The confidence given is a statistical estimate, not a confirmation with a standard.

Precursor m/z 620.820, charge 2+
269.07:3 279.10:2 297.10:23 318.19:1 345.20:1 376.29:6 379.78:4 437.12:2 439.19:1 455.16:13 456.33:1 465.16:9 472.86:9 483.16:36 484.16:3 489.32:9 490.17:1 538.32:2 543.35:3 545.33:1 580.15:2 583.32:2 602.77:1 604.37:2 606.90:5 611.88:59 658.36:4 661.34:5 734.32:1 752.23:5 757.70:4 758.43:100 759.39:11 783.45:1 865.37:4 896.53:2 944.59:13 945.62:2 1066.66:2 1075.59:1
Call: [TMT6plex]-YPFPMSNR
Assignment confidence: 95%
Alternative assignments: none
Calculated mass: 1239.6273 Da | Intensity explained: 23% | Cleavages seen: 2 of 7 | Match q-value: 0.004 | Source protein: Phosphatidylcholine transfer protein (PCTP, Q9UKL6) | Location: 105-112 | Neutral mass: 1239.625 Da | Residues whose order the peaks leave open: Y1-M5, S6-N7
Ion assignments: 376.29 (y3) | 489.32 (y4-H2O) | 490.17 (y4-H2O M+1) | 611.88 (parent-H2O(2+)) | 865.37 (b5) | 1066.66 (b7)

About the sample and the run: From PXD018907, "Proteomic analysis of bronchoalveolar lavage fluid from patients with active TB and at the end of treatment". The specimen is from Homo sapiens. The digestion used trypsin. The instrument was Orbitrap Fusion Lumos, and the fragmentation method was CID. Low-resolution MS/MS; allow 0.5 m/z on fragment masses.